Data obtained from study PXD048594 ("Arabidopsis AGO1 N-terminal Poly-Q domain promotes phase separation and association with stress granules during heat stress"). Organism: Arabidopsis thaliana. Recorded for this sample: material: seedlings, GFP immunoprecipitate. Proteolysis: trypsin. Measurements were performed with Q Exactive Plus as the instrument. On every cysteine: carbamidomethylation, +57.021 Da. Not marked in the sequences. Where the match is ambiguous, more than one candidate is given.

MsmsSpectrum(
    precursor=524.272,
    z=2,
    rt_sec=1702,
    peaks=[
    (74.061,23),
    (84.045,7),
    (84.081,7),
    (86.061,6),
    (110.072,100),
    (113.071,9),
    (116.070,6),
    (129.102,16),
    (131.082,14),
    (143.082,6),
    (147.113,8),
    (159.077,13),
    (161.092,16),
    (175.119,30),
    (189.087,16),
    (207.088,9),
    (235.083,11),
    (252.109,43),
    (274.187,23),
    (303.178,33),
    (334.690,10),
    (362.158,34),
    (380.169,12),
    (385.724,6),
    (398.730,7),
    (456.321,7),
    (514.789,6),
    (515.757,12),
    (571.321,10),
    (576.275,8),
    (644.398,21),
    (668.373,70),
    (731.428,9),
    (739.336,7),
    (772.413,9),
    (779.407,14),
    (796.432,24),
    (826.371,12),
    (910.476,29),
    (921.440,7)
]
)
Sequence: HNQPPAEVR
P(correct): 0.99
Could also be: none found
Formula: C44H70N16O14
Calculated monoisotopic mass: 1046.5257 Da
Cleavages seen: 6 of 8
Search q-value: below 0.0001
Stretches of unproven order: P5-E7
Ions assigned:
110.07  imm(H)
668.37  y6
252.11  b2
362.16  b3-18
175.12  y1
910.48  y8
796.43  y7
274.19  y2
779.41  y7-17
380.17  b3
515.76  p-17(2+)
235.08  b2-17
571.32  y5
334.69  y6(2+)
84.05  imm(E-18)